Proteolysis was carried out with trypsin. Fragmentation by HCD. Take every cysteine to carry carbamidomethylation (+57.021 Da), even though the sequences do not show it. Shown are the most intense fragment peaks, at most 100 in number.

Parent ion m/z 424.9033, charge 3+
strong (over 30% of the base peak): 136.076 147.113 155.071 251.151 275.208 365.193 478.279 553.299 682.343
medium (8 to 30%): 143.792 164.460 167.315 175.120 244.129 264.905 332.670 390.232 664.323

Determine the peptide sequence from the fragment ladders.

The precursor's neutral mass is 1271.688 Da, given m/z 424.9033 and charge 3+.

y ladder as read from the C-terminus, with water plus a proton (19.018) as the base:
y1 147.113: +128.095 = K
y2 275.208: +128.095 = K
y3 390.232: +115.024 = D
y4 553.299: +163.067 = Y
y5 682.343: +129.044 = E
Taking the last y ion from MH+ leaves 590.35 = a gap of unknown composition

Stepping through the b ions from the N-terminus, beginning from a proton (1.007):
b2 251.151: +250.144 = a gap consistent with H + L/I
b3 365.193: +114.042 = N
b4 478.279: +113.086 = L/I

Given the precursor mass, the b ion at 478.279 and the y ion at 682.343 break bonds that are 113.08 apart: L/I

From these steps alone: <gap 250.144>NLLEYDKK. Read L as L or I.

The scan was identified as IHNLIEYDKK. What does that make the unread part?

IH weighs 250.143, for the gap of 250.144.
The whole peptide comes to 1271.687 Da, against 1271.688 measured.

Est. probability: 0.99
Annotation:
y1: 147.113
y2: 275.208
y3: 390.232
y4: 553.299
y5: 682.343
b2: 251.151
b3: 365.193
b4: 478.279
y5-H2O++: 332.670
internal DK: 244.129
immonium Y: 136.076